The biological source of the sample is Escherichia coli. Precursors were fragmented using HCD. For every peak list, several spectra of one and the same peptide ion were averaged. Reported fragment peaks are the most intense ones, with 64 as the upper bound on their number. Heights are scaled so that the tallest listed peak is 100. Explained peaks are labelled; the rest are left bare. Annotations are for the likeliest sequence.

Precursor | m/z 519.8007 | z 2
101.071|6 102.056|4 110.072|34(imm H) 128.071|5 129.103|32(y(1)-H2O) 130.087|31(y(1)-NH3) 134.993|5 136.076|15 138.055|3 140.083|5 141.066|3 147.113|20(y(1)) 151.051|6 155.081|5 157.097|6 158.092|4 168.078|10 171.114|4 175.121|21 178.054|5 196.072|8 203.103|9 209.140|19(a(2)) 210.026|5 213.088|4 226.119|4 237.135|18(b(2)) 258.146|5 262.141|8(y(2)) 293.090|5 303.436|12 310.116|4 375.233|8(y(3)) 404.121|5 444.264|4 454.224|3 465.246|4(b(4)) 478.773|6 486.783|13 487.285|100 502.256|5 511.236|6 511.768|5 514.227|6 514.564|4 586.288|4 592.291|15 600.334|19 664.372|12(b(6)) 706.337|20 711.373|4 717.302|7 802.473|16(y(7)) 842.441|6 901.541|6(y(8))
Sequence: HVIDKAIDK
Certainty: near certain
Elemental formula: C46H79N13O14 | Calculated mass: 1037.5869 Da | Intensity explained: 35% | Source protein: Probable transcriptional regulatory protein YeeN (yeeN, P0A8A2) | Residues whose order the peaks leave open: I3-D4, K5-A6